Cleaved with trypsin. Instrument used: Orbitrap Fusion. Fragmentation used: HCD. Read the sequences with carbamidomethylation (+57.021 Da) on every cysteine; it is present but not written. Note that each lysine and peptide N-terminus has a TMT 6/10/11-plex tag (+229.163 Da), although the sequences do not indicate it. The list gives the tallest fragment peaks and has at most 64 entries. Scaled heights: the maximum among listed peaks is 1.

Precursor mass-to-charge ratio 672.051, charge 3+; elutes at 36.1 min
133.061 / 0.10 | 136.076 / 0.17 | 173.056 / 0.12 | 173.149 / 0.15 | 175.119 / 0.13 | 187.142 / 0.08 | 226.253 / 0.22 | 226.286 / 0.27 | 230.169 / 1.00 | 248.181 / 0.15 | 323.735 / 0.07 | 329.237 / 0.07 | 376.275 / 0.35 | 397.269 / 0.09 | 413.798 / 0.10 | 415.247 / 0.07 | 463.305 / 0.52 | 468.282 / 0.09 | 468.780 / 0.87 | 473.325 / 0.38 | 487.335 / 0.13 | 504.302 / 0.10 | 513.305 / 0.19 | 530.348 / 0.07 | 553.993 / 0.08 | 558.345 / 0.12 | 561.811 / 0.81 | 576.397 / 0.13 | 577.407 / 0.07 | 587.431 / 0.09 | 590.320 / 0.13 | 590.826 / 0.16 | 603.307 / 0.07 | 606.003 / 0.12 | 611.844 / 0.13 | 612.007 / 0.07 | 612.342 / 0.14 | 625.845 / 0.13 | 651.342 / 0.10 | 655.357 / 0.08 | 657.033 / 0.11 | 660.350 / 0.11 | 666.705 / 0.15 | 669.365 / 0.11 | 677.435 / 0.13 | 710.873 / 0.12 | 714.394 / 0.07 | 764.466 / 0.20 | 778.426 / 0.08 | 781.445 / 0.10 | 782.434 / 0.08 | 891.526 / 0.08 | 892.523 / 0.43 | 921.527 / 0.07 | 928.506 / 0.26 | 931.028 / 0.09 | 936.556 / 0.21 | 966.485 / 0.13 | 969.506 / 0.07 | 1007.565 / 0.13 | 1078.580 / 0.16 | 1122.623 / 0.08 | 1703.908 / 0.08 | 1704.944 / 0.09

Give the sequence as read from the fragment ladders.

The neutral mass is 2013.131 Da for the 3+ precursor at m/z 672.051.

With water plus a proton (19.018) as the starting point, the y ladder from the C-terminus reads:
y1 376.275: +357.257 = K(+229.16)
y2 463.305: +87.030 = S
y3 576.397: +113.092 = L/I
y4 677.435: +101.038 = T
y5 764.466: +87.031 = S
y? 892.523: +128.057 = a gap that could be Q, or A + G
y? 1007.565: +115.042 = perhaps D
Final y -> MH+: 1006.57 = a gap (residues unknown)

b fragments, read from the N-terminus, starting with one proton (1.007):
b1 587.431: +586.424 = K(+229.16) with the terminal +229.16
b? 936.556: +349.125 = a gap that could be W + Y
b? 1122.623: +186.067 = a gap that could be W, or A + D, or E + G

The complement of y 1007.565 lies 71.02 from b 936.556: A

These singly charged ions give only part of the sequence: K{349.125}A{115.042}{128.057}STLSK. Leu and Ile weigh the same, so both are written L.

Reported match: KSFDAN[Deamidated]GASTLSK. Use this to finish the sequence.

SFD weighs 349.127, for the gap of 349.125.
N[Deamidated] weighs 115.027, for the gap of 115.042.
GA weighs 128.059, for the gap of 128.057.
The peptide's calculated mass is 2013.135 Da.

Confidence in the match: 99%
Ion assignments:
internal N[Deamidated]G	173.056
cleaved tag	230.169
y1	376.275
y2	463.305
b4++	468.780
b5++	504.302
b6++	561.811
y3	576.397
b1	587.431
b7++	590.320
b7++ 13C	590.826
b8++	625.845
b9-H2O++	660.350
b9++	669.365
y4	677.435
b10-H2O++	710.873
y5	764.466
y7	892.523
b4	936.556
y8	1007.565
y9	1078.580
b6	1122.623